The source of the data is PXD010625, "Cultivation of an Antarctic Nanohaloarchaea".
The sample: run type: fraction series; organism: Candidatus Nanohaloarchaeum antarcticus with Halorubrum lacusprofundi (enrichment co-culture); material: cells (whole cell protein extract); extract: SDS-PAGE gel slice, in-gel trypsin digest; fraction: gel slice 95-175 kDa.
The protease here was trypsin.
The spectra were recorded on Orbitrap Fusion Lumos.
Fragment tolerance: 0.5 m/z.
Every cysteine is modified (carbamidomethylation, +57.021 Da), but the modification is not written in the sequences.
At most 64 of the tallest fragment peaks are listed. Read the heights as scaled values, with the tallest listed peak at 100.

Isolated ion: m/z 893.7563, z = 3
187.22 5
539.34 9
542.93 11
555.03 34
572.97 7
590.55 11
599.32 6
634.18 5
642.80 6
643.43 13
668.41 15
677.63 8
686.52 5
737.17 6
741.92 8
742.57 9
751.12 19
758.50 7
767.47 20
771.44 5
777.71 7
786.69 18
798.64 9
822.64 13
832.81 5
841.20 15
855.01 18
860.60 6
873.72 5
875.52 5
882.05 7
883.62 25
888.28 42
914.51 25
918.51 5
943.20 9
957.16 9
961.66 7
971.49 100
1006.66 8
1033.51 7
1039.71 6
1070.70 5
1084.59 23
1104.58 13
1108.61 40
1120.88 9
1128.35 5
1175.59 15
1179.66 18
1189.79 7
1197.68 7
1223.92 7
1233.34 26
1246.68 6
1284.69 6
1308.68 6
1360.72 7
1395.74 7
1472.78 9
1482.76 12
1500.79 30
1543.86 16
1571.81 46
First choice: TLSHYRPNDLSSEAHGFVENSYR
Match confidence: 99%
Mass error: -0.1 ppm; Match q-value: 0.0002; Observed mass: 2678.247 Da
Peak annotations:
y4	539.34
y5	668.41
y6	767.47
y7	914.51
y8	971.49
y9	1108.61
y9++	555.03
y10	1179.66
y11	1308.68
y12	1395.74
y13	1482.76
y14++	798.64
y17++	961.66
y18++	1039.71
y19++	1120.88
y20++	1189.79
y21++	1233.34
y21+++	822.64
b6	758.50
b9	1084.59
b9++	542.93
b10	1197.68
b10++	599.32
b11	1284.69
b11++	642.80
b12++	686.52
b13	1500.79
b13++	751.12
b14	1571.81
b14++	786.69
b15++	855.01
b16++	883.62
b17++	957.16
b18++	1006.66
b20++	1128.35
b12-H2O++	677.63
a2	187.22
a13	1472.78
a14	1543.86
y10++ or b10-H2O++	590.55
y13++ or b13-H2O++	741.92